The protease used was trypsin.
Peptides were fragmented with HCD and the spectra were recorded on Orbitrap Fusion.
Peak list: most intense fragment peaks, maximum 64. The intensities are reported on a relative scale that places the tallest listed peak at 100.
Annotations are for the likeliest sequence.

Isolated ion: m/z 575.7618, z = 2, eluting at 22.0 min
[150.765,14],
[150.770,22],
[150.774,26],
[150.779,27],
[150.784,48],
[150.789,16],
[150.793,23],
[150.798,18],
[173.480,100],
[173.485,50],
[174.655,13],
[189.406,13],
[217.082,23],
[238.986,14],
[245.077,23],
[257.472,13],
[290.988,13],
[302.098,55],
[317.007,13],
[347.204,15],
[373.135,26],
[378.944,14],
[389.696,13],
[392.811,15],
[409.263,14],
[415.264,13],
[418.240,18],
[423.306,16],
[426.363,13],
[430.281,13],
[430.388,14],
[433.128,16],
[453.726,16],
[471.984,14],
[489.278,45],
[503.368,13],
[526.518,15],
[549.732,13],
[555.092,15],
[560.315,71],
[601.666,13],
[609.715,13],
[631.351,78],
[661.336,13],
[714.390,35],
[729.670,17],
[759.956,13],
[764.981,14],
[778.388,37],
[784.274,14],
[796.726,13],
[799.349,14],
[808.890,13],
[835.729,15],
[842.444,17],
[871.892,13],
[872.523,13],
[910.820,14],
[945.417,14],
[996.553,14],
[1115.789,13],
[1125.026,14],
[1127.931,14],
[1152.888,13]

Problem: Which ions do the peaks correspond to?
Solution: 347.204 [y3 +TAR], 418.240 [y4 +A], 489.278 [y5 +A], 560.315 [y6 +A], 631.351 [y7 +A], 778.388 [y8 +M[Oxidation]], 389.696 [y8^2], 453.726 [y10^2 +GA], 245.077 [b2 +DE], 302.098 [b3 +G], 373.135 [b4 +A], 714.390 [y8-64], 842.444 [y10-64], 217.082 [a2]

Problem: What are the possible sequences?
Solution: DEGAM[Oxidation]AAAATAR
Probability correct: 99%